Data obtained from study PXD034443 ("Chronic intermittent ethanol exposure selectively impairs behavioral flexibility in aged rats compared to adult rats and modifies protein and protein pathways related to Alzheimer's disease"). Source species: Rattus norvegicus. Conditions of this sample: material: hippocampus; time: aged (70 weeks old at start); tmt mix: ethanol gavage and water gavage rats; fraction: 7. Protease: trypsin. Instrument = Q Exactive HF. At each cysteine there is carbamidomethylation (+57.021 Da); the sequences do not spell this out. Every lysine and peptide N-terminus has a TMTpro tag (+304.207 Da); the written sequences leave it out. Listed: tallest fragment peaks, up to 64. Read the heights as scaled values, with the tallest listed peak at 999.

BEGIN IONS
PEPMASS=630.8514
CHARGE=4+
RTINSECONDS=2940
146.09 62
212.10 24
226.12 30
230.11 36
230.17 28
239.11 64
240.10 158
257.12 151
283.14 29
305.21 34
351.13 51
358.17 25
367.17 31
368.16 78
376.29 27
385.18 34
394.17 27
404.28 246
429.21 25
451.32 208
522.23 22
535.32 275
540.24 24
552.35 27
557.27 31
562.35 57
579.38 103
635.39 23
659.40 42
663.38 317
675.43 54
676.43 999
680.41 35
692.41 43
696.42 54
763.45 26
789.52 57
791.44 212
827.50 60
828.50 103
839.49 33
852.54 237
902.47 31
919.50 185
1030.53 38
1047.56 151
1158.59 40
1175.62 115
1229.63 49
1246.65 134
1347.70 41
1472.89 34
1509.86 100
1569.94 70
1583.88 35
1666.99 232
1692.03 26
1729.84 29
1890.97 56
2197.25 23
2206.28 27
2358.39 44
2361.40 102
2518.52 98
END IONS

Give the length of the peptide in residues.
Length: 16 residues.

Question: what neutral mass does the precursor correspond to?
2519.376 Da [(m/z − 1.00728) × 4].

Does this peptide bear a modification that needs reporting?
None to report.

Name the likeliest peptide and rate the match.
  VMQQQQQATQQQLPQK	99%

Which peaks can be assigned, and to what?
| m/z | ion |
|---|---|
| 212.10 | internal-TQ-H2O |
| 226.12 | internal-PQ |
| 230.11 | internal-TQ |
| 257.12 | internal-QQ |
| 305.21 | cleaved tag |
| 358.17 | internal-TQQ |
| 376.29 | a1 |
| 385.18 | internal-QQQ |
| 404.28 | b1 |
| 429.21 | internal-QQAT |
| 451.32 | y1 |
| 535.32 | b2 |
| 562.35 | y2-NH3 |
| 579.38 | y2 |
| 635.39 | a3 |
| 659.40 | y3-NH3 |
| 663.38 | b3 |
| 676.43 | y3 |
| 763.45 | a4 |
| 789.52 | y4 |
| 791.44 | b4 |
| 902.47 | b5-NH3 |
| 919.50 | b5 |
| 1030.53 | b6-NH3 |
| 1047.56 | b6 |
| 1158.59 | b7-NH3 |
| 1175.62 | b7 |
| 1229.63 | b8-NH3 |
| 1246.65 | b8 |
| 1347.70 | b9 |
| 1583.88 | y11-H2O |

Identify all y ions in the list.
y1, y2, y3 and y4.

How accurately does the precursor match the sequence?
Referenced to the computed m/z of 630.8517, the error is -0.4 ppm.

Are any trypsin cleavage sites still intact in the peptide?
The peptide contains none.